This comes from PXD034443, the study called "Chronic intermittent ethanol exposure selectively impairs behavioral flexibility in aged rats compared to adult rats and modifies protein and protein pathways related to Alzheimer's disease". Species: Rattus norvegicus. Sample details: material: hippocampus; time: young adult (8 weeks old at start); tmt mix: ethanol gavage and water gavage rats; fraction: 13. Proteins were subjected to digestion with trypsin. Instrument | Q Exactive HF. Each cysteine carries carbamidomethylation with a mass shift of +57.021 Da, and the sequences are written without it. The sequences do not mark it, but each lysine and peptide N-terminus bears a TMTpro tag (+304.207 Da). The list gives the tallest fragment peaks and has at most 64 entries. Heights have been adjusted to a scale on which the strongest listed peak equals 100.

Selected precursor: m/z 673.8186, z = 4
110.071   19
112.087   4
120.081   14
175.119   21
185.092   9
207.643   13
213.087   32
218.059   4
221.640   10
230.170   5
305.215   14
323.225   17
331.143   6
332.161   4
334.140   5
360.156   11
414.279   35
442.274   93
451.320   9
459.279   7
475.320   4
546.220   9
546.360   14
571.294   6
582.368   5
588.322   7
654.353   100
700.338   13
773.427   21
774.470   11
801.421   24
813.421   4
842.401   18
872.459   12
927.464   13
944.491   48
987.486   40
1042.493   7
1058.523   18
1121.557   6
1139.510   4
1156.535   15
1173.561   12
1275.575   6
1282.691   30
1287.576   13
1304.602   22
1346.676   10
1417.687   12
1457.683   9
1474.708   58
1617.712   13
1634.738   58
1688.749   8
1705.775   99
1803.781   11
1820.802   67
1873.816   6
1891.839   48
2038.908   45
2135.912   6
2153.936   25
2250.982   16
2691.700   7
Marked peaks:
| m/z | ion |
|---|---|
| 175.119 | y1 +R |
| 459.279 | y3 +QR |
| 588.322 | y4 +E |
| 944.491 | y7 +NIE |
| 1173.561 | y9 +NN(deam) |
| 1304.602 | y10 +M |
| 1417.687 | y11 +L |
| 1474.708 | y12 +G |
| 1634.738 | y13 +C |
| 1705.775 | y14 +A |
| 1820.802 | y15 +D |
| 1891.839 | y16 +A |
| 2038.908 | y17 +F |
| 2153.936 | y18 +D |
| 2250.982 | y19 +P |
| 442.274 | b1 +H |
| 221.640 | b1^2 |
| 654.353 | b3 +PD |
| 801.421 | b4 +F |
| 872.459 | b5 +A |
| 987.486 | b6 +D |
| 1058.523 | b7 +A |
| 1275.575 | b9 +CG |
| 571.294 | y4-NH3 |
| 700.338 | y5-NH3 |
| 813.421 | y6-NH3 |
| 927.464 | y7-NH3 |
| 1042.493 | y8-NH3 |
| 1156.535 | y9-NH3 |
| 1287.576 | y10-NH3 |
| 1457.683 | y12-NH3 |
| 1617.712 | y13-NH3 |
| 1688.749 | y14-NH3 |
| 1803.781 | y15-NH3 |
| 1873.816 | y16-H2O |
| 2135.912 | y18-H2O |
| 414.279 | a1 |
| 773.427 | a4 |
| 185.092 | int. PD-CO |
| 213.087 | int. PD |
| 218.059 | int. CG |
| 331.143 | int. CGL |
| 334.140 | int. DFA |
| 360.156 | int. PDF |
| 546.220 | int. PDFAD |
| 110.071 | imm H |
| 112.087 | imm R-NH3 |
| 120.081 | imm F |
| 305.215 | whole tag |
Peptide: HPDFADACGLMNN(deam)NIEEQRR
Est. probability: 0.98
Mods: deamidation on N13; Molecular formula: C105[13C]7H175N33[15N]2O38S2; Precursor error: -0.0 ppm; Matched intensity: 88%; Bonds covered: 15 of 19; Protein match: Dynamin-1-like protein (Dnm1l, O35303); Protein positions: 511-530; Protein's organism: Rattus norvegicus; Precursor neutral mass: 2691.245 Da